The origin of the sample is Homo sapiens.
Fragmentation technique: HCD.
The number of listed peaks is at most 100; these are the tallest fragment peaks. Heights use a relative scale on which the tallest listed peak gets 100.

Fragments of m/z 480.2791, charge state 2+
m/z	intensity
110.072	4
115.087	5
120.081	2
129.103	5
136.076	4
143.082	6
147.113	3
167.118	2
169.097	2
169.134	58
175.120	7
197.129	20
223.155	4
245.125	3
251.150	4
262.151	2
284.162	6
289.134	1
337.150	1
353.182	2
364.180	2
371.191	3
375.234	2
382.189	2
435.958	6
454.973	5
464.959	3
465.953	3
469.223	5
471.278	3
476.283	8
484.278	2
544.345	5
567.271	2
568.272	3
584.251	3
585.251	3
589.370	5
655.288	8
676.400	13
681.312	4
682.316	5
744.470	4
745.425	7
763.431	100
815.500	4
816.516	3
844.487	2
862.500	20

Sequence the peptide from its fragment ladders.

The neutral mass of the precursor (m/z 480.2791, 2+) is 958.544 Da.

y fragments, read from the C-terminus, starting with one water and one proton (19.018):
y1 175.120: +156.102 = R
y2 262.151: +87.031 = S
y3 375.234: +113.083 = L/I
y4 476.283: +101.049 = T
y5 589.370: +113.087 = L/I
y6 676.400: +87.030 = S
y7 763.431: +87.031 = S
y8 862.500: +99.069 = V
From the last y ion up to MH+: 97.05 = P

Here is the b series, read from the N-terminus and starting from a proton (1.007):
b2 197.129: +196.122 = a gap consistent with P + V
b3 284.162: +87.033 = S
b4 371.191: +87.029 = S
b5 484.278: +113.087 = L/I

The peptide comes out as PVSSLTISR, calculated mass 958.545 Da. Telling L from I takes more than these masses.

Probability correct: 0.99
Assigned peaks:
  175.12 y1+
  262.15 y2+
  375.23 y3+
  476.28 y4+
  589.37 y5+
  676.40 y6+
  763.43 y7+
  862.50 y8+
  197.13 b2+
  284.16 b3+
  371.19 b4+
  484.28 b5+
  245.13 y2-NH3+
  745.43 y7-H2O+
  844.49 y8-H2O+
  353.18 b4-H2O+
  169.13 a2+
  471.28 prec-H2O++